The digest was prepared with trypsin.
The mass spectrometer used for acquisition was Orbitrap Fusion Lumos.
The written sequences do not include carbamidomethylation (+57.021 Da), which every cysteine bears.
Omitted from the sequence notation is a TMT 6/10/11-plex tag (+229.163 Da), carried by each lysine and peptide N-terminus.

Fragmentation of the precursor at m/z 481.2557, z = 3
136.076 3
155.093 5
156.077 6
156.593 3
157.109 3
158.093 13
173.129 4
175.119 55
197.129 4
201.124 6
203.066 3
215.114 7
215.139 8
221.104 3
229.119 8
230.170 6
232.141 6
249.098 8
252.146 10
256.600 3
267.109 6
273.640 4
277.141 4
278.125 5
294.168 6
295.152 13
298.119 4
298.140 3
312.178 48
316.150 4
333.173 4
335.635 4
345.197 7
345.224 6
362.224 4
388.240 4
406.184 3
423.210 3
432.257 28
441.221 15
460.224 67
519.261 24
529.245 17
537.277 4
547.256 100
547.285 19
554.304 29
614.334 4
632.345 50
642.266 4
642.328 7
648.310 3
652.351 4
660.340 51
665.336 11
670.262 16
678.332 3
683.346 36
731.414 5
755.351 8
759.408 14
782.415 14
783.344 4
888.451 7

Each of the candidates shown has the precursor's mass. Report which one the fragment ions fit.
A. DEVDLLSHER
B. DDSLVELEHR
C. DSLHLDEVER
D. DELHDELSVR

DDSLVELEHR, candidate B. b and y ions matched to peaks: 3 for A, 13 for B, 2 for C and 2 for D.

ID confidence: firm
Labelled peaks:
156.59	y2++
157.11	y1-H2O
158.09	y1-NH3
173.13	internal-SL-CO
175.12	y1
201.12	internal-SL
203.07	internal-DS
229.12	internal-VE
230.17	whole tag
249.10	internal-EH-H2O
267.11	internal-EH
294.17	y2-H2O
295.15	y2-NH3
298.14	internal-DSL-H2O
312.18	y2
316.15	internal-DSL
333.17	y5-H2O++
345.20	b1
423.21	y3-H2O
441.22	y3
460.22	b2
519.26	a3
529.25	b3-H2O
537.28	y4-NH3
547.26	b3
554.30	y4
632.35	a4
642.33	b4-H2O
660.34	b4
665.34	y5-H2O
683.35	y5
731.41	a5
759.41	b5
782.42	y6
888.45	b6